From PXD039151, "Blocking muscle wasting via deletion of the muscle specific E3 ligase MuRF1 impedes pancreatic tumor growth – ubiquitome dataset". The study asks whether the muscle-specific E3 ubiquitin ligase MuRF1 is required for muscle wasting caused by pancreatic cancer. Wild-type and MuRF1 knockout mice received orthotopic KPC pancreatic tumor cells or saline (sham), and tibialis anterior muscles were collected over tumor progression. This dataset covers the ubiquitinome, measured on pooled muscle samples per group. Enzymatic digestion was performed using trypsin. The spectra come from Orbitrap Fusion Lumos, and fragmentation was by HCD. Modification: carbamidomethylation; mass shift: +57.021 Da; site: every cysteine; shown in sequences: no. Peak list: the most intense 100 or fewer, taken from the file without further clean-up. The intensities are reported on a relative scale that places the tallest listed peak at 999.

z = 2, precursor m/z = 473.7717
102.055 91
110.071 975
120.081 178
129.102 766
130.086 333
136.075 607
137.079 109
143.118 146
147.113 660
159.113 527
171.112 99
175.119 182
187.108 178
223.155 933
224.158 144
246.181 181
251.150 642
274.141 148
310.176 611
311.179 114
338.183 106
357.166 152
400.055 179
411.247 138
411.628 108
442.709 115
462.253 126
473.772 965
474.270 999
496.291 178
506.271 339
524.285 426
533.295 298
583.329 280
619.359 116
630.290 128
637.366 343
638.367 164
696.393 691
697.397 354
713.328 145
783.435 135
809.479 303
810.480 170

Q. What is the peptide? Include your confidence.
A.
  HISSVLYK 0.99

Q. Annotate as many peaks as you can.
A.
110.071: H immonium
129.102: y1-H2O
130.086: y1-NH3
136.075: Y immonium
137.079: Y immonium M+1
147.113: y1
159.113: int SV-CO
187.108: int SV
223.155: a2
224.158: a2 M+1
251.150: b2
274.141: int SSV
310.176: y2
311.179: y2 M+1
338.183: b3
473.772: prec 2+
474.270: prec 2+ M+1
496.291: a5
506.271: b5-H2O
524.285: b5
619.359: b6-H2O
637.366: b6
638.367: b6 M+1
696.393: y6
697.397: y6 M+1
809.479: y7
810.480: y7 M+1

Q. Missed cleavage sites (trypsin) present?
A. Missed sites: 0.

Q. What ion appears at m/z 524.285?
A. The peak at m/z 524.285 is the ion b5, which here means the first 5 residues (HISSV), charge 1+.